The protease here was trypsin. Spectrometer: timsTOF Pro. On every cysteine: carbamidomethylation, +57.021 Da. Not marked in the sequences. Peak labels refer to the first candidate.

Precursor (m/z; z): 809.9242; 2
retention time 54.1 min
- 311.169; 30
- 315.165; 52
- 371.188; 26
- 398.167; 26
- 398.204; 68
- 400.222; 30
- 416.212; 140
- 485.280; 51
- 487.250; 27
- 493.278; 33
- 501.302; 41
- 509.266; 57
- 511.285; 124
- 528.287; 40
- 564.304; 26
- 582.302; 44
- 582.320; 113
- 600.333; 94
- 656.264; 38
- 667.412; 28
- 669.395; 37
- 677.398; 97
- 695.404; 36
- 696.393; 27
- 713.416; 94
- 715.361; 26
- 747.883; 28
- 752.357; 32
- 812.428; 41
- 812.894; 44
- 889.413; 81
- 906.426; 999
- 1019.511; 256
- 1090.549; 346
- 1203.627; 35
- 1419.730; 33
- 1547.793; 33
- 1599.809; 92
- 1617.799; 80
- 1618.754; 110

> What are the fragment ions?
509.266 y4, 752.357 y6 +NE, 906.426 y8 +PG, 1019.511 y9 +L, 1090.549 y10 +A, 1203.627 y11 +I, 315.165 b3 +TVN, 416.212 b4 +T, 600.333 b6 +IA, 713.416 b7 +L, 398.204 b4-H2O, 511.285 b5-H2O, 582.320 b6-H2O, 695.404 b7-H2O, 696.393 b7-NH3, 398.167 int. PGNE

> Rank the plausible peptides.
TVNTIALPGNEQFSK
Confidence in the match: confident

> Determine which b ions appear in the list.
b3, b4, b6 and b7.

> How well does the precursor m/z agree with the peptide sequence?
The calculated m/z comes out at 809.9254, for an error of -1.5 ppm.

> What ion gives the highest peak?
m/z 906.426 is assigned as y8, that is, the last 8 residues (PGNEQFSK), charge 1+.

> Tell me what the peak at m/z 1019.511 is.
m/z 1019.511 is labelled y9, which refers to the last 9 residues (LPGNEQFSK), charge 1+.